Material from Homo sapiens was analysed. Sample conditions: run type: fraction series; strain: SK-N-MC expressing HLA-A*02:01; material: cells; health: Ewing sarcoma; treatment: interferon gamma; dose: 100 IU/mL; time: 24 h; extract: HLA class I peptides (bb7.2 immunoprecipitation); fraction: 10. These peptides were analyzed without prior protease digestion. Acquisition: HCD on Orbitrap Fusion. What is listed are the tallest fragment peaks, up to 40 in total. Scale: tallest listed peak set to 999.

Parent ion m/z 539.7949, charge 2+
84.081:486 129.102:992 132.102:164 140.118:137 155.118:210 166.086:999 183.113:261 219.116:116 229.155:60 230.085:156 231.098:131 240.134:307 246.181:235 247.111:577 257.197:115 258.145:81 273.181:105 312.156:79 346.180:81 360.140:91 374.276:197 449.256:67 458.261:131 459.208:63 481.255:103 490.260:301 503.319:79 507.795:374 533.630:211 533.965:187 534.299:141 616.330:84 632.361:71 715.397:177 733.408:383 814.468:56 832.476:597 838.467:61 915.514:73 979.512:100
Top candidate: VM(ox)VTEEKKV, probability 0.99
Mods: oxidation on M2
Calculated mass: 1077.5740 Da
Precursor error: +1.2 ppm
Bond coverage: 8 of 8
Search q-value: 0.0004
Source protein: Ribonuclease H2 subunit C (RNASEH2C, Q8TDP1)
Marked peaks: y7 832.48 | b2 247.11 | imm. K-NH3 84.08 | y6 733.41 | p-CH4SO^2+ 507.80 | y8^2+ 490.26 | b2-CH4SO 183.11 | y2 246.18 | y3 374.28 | y6-H2O 715.40 | y8-CH4SO^2+ 458.26 | a2 219.12 | b8^2+ 481.26 | y8 979.51 | int TEE 360.14 | b3 346.18 | y4 503.32 | y8-CH4SO 915.51 | y5 632.36 | int VTEE 459.21 | y2-NH3 229.16 | y7-H2O 814.47